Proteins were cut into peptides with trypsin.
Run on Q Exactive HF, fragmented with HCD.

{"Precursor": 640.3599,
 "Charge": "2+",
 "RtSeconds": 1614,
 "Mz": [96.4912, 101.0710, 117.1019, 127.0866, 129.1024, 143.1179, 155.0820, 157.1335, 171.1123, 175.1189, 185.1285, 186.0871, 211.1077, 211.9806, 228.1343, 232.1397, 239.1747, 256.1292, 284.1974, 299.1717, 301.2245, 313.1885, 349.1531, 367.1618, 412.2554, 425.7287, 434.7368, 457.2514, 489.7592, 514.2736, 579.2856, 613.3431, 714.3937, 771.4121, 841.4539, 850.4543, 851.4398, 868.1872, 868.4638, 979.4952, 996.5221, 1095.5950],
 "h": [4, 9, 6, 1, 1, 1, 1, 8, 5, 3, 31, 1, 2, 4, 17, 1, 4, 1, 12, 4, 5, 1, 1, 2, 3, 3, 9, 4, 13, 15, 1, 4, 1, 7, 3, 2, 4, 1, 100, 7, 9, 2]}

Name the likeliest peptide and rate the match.
IAVQPGTVGPQGR
Posterior probability: 0.99
Other possibilities: none

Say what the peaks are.
  101.0710 immonium Q
  127.0866 internal PG-CO
  143.1179 internal AV-CO
  155.0820 internal PG
  157.1335 a(2)
  171.1123 internal AV
  175.1189 y(1)
  185.1285 b(2)
  186.0871 internal QG
  228.1343 internal VQ
  232.1397 y(2)
  256.1292 internal PGT
  284.1974 b(3)
  299.1717 internal AVQ
  412.2554 b(4)
  425.7287 y(9)-H2O(2+)
  434.7368 y(9)(2+)
  457.2514 y(4)
  489.7592 y(10)-H2O(2+)
  514.2736 y(5)
  613.3431 y(6)
  714.3937 y(7)
  771.4121 y(8)
  850.4543 y(9)-H2O
  851.4398 y(9)-NH3
  868.4638 y(9)
  979.4952 y(10)-NH3
  996.5221 y(10)
  1095.5950 y(11)

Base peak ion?
That peak, m/z 868.4638, is y(9): the last 9 residues (PGTVGPQGR), charge 1+.

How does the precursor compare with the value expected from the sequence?
Error in ppm: +0.6 (calculated m/z 640.3595).